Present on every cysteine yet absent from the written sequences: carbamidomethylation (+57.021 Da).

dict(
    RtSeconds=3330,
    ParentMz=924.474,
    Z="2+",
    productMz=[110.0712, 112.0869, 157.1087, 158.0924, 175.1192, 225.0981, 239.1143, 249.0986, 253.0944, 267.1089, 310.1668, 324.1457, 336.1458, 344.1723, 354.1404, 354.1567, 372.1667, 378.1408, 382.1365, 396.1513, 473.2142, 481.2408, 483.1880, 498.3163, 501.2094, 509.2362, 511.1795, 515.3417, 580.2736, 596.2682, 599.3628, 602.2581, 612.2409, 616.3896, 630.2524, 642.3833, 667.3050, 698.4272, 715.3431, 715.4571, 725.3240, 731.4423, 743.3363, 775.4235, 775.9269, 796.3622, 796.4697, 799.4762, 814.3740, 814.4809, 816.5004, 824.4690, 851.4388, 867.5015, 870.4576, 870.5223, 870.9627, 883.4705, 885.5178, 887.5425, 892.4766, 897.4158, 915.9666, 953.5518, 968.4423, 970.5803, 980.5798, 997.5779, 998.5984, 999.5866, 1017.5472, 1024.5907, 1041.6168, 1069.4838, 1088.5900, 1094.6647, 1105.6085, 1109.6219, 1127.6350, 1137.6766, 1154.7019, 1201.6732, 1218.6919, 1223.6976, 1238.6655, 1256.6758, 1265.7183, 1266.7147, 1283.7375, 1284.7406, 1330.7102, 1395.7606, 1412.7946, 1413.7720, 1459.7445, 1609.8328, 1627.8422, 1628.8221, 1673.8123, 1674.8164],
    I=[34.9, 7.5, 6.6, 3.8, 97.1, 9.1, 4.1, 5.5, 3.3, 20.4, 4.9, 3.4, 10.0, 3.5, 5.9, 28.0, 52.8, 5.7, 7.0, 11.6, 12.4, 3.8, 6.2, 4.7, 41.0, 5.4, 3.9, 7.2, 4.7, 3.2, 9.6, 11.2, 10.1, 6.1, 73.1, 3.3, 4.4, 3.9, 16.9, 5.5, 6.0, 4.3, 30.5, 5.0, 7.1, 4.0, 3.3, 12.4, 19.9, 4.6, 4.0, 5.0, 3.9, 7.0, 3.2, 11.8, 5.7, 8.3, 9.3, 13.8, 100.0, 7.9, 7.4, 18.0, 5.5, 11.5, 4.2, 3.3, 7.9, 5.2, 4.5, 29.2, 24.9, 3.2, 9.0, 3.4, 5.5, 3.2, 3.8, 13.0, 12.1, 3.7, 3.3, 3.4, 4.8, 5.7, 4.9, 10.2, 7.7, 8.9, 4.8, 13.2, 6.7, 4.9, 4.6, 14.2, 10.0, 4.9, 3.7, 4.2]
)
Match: FSHEEIAM(ox)ATVTALRR (prob. 99%)
Formula: C79H130N24O25S
Calculated mass: 1846.9360 Da
Share of listed intensity explained: 75%
Backbone bonds with an ion: 11 of 15
From protein: Fructose-bisphosphate aldolase A (ALDOA, P04075)
Residues: 244-259
Order taken from the database: F1-H3, A13-R15
Fragment annotation: {"110.0712": "Imm-H", "112.0869": "Imm-R-NH3", "157.1087": "y1-H2O", "158.0924": "y1-NH3", "175.1192": "y1", "225.0981": "int. SH", "239.1143": "int. HE-CO", "249.0986": "int. HE-H2O", "267.1089": "int. HE", "344.1723": "a3", "354.1404": "int. SHE", "354.1567": "b3-H2O", "372.1667": "b3", "378.1408": "int. HEE-H2O", "396.1513": "int. HEE", "473.2142": "a4", "498.3163": "y4-NH3", "501.2094": "b4", "509.2362": "int. HEEI", "515.3417": "y4", "599.3628": "y5-NH3", "602.2581": "a5", "612.2409": "b5-H2O", "616.3896": "y5", "630.2524": "b5", "667.3050": "b12²⁺", "698.4272": "y6-NH3", "715.3431": "a6", "715.4571": "y6", "725.3240": "b6-H2O", "743.3363": "b6", "796.3622": "b7-H2O", "799.4762": "y7-NH3", "814.3740": "b7", "816.5004": "y7", "870.5223": "y8-NH3", "887.5425": "y8", "892.4766": "parent-CH4SO²⁺", "897.4158": "b8-CH4SO", "915.9666": "parent-NH3²⁺", "968.4423": "b9-CH4SO", "970.5803": "y9-CH4SO", "1017.5472": "y9-NH3", "1041.6168": "y10-CH4SO", "1088.5900": "y10-NH3", "1105.6085": "y10", "1154.7019": "y11-CH4SO", "1201.6732": "y11-NH3", "1218.6919": "y11", "1283.7375": "y12-CH4SO", "1284.7406": "y12-CH4SO M+1", "1330.7102": "y12-NH3", "1412.7946": "y13-CH4SO", "1609.8328": "b15-CH4SO"}

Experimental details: Source organism: Homo sapiens. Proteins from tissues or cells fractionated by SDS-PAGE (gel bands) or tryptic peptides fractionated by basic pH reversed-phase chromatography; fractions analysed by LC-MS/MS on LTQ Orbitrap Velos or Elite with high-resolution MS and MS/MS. Sample conditions: clinical group: histologically normal; time: adult; material: rectum; extract: basic reversed-phase peptide fractionation; method: basic reversed-phase fractionation, LTQ Orbitrap Elite; fraction: 01. The protease here was trypsin. Spectra were acquired by HCD fragmentation.